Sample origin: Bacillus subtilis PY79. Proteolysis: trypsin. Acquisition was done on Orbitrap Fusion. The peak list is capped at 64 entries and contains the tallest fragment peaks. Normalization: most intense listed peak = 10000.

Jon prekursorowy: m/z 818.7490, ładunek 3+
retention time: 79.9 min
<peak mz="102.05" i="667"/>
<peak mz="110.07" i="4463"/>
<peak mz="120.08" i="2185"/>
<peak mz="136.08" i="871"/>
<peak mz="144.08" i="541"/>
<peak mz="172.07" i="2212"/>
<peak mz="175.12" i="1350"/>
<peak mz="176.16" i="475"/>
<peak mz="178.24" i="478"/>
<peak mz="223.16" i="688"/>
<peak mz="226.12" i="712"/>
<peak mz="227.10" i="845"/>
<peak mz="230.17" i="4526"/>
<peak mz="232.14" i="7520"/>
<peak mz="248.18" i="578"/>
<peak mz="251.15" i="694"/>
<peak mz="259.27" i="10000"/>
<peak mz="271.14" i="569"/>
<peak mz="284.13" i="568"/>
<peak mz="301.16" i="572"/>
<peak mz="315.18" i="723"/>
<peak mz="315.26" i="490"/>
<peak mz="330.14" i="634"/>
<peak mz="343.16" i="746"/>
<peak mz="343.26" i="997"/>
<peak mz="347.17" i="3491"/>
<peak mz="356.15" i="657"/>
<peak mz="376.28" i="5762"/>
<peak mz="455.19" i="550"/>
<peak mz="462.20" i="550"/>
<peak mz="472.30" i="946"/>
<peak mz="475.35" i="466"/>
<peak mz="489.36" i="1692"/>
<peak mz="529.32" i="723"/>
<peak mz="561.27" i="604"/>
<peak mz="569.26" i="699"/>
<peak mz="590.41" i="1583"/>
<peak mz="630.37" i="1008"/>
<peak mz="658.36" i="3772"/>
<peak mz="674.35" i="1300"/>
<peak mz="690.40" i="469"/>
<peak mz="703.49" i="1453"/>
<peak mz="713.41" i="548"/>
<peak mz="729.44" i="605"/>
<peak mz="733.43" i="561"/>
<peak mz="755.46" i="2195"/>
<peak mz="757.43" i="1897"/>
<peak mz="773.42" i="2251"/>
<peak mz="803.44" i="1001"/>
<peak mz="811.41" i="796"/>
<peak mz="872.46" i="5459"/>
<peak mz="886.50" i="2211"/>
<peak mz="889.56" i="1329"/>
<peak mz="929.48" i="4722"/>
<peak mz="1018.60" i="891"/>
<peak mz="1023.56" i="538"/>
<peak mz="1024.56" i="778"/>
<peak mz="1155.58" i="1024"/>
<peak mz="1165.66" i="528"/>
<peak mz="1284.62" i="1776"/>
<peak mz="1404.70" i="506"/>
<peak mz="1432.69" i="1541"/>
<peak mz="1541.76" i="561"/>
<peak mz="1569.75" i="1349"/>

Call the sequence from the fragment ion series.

Taking the precursor at m/z 818.7490 with its charge of 3+, we get a neutral mass of 2453.225 Da.

Reading the y ions from the C-terminus, with water plus a proton (19.018) as the start:
y1 175.12: +156.10 = R
y2 232.14: +57.02 = G
y3 347.17: +115.03 = a mass that would fit D
y4 462.20: +115.03 = D
y5 561.27: +99.07 = V
y6 674.35: +113.08 = L/I
y7 773.42: +99.07 = V
y8 886.50: +113.08 = L/I
y9 1023.56: +137.06 = H
From the end of the y ladder to the whole peptide (MH+): 1430.67 = residues not identified by this step

b ladder, starting at 1.007 for a proton, read from the N-terminus:
b1 343.26: +342.25 = L/I with the terminal +229.16
b2 472.30: +129.04 = E
b3 529.32: +57.02 = G
b4 658.36: +129.04 = E
b5 757.43: +99.07 = V
b6 872.46: +115.03 = D
b7 929.48: +57.02 = G
b9 1155.58: +226.10 = a gap consistent with E + P
b10 1284.62: +129.04 = E

b 1284.62 plus y 1023.56 differs from the neutral mass plus two protons by 147.06 = F

Together the steps give (tmt)-LEGEVDG<gap 226.10>EFHLVLVD<gap 115.03>GR, with each open stretch written as its mass. I and L are not distinguished.

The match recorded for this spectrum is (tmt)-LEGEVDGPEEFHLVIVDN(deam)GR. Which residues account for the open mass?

The gap of 226.10 is PE, calculated 226.095.
The gap of 115.03 is N(deam), calculated 115.027.
Peptide mass: 2453.228 Da (calculated).

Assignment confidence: secure
Labelled peaks: {"175.12": "y1", "232.14": "y2", "347.17": "y3", "462.20": "y4", "561.27": "y5", "674.35": "y6", "773.42": "y7", "886.50": "y8", "1023.56": "y9", "343.26": "b1", "472.30": "b2", "529.32": "b3", "658.36": "b4", "757.43": "b5", "872.46": "b6", "929.48": "b7", "1155.58": "b9", "1284.62": "b10", "330.14": "y3-NH3", "315.26": "a1", "630.37": "a4", "729.44": "a5", "223.16": "int(HL-CO)", "227.10": "int(PE)", "251.15": "int(HL)", "284.13": "int(GPE)", "356.15": "int(PEE)", "102.05": "immonium E", "110.07": "immonium H", "120.08": "immonium F", "230.17": "intact tag"}